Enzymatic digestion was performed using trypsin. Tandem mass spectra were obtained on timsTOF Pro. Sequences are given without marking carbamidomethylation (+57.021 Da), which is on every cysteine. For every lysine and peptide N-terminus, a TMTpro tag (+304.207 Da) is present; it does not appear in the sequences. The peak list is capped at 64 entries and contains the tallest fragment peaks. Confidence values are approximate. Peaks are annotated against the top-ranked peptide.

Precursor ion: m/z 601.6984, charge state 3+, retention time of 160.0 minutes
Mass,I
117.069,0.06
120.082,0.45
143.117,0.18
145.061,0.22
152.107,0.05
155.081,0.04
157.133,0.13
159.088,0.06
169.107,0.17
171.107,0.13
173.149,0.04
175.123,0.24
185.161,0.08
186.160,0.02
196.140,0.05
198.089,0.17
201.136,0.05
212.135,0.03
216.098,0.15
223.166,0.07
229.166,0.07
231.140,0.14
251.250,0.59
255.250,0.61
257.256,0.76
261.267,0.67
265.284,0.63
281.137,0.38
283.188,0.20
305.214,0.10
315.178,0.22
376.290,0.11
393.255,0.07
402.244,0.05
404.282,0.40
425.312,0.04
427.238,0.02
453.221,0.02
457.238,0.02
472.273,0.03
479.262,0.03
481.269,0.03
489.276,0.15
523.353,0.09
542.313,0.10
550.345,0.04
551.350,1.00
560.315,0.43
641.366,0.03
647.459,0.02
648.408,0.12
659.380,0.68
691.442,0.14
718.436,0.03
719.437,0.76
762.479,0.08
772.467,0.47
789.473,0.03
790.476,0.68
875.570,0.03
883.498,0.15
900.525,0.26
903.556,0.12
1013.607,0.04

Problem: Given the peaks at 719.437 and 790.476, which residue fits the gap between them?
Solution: The gap equals 71.039 and corresponds to alanine (A), which has a residue mass of 71.037.

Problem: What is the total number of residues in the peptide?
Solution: Peptide length = 15 residues.

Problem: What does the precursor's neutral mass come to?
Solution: Evaluating 3 × (m/z − 1.00728) gives 1802.073 Da.

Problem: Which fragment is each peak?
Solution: 402.244 y4; 489.276 y5 +S; 560.315 y6 +A; 659.380 y7 +V; 772.467 y8 +L; 900.525 y9 +Q; 1013.607 y10 +L; 404.282 b1 +V; 551.350 b2 +F; 648.408 b3 +P; 719.437 b4 +A; 790.476 b5 +A; 903.556 b6 +L; 641.366 y7-H2O; 883.498 y9-NH3; 376.290 a1; 523.353 a2; 691.442 a4; 762.479 a5; 875.570 a6; 145.061 int. SG; 216.098 int. ASG; 120.082 immonium F; 305.214 cleaved tag

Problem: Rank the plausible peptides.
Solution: VFPAALQLVASGAVR
Probability correct: 99%